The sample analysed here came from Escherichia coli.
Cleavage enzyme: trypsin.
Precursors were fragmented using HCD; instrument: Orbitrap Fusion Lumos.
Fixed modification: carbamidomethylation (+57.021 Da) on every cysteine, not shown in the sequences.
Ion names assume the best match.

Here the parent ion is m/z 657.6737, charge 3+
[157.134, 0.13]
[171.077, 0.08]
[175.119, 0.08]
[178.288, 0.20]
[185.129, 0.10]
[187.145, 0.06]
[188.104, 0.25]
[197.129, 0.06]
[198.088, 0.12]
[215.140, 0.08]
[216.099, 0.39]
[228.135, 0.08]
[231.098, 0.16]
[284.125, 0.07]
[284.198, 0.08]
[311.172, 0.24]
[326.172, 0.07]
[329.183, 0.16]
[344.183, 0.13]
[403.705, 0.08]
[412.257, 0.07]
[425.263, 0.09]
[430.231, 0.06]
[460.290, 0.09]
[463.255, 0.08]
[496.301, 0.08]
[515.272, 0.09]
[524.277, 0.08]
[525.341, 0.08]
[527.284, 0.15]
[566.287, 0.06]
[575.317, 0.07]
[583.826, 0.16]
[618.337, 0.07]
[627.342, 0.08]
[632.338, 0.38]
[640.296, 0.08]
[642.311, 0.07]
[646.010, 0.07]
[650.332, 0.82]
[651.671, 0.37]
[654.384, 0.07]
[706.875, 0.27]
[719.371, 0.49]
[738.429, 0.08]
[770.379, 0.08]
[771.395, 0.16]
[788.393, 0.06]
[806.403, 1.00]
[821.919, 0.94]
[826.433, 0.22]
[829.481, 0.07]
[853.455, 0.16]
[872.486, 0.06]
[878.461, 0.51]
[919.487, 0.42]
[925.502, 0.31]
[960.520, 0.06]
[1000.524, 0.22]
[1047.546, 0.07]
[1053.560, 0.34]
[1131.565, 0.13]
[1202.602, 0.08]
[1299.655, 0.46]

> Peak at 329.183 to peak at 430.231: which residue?
Here the gap is 101.048, a match for threonine (T) with its residue mass of 101.048.

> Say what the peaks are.
175.119  y1 +R
425.263  y3 +HI
496.301  y4 +A
738.429  y6 +EL
853.455  y7 +D
1000.524  y8 +F
1131.565  y9 +M
566.287  y9(2+)
1202.602  y10 +A
1299.655  y11 +P
650.332  y11(2+)
706.875  y12(2+) +L
771.395  y13(2+) +E
821.919  y14(2+) +T
878.461  y15(2+) +I
216.099  b2 +NT
329.183  b3 +I
430.231  b4 +T
198.088  b2-H2O
311.172  b3-H2O
188.104  a2
651.671  parent-H2O(3+)
187.145  internal TI-CO
197.129  internal TI-H2O
215.140  internal TI
231.098  internal TE
326.172  internal ITE-H2O
344.183  internal ITE

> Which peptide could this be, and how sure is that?
NTITELPAMFDELAHIR - 99%
Another precursor seems to contribute: AIVQLEDGVQISSGDTLAR, charge 3, m/z 658.02; its peaks: b2 185.129, b3 284.198, b4 412.257, y4 460.290, b5 525.341, y5 575.317, y6 632.338, b6 654.384, y7 719.371, y8 806.403, b8 826.433, y9 919.487, b9 925.502, y10 1047.546, b10 1053.560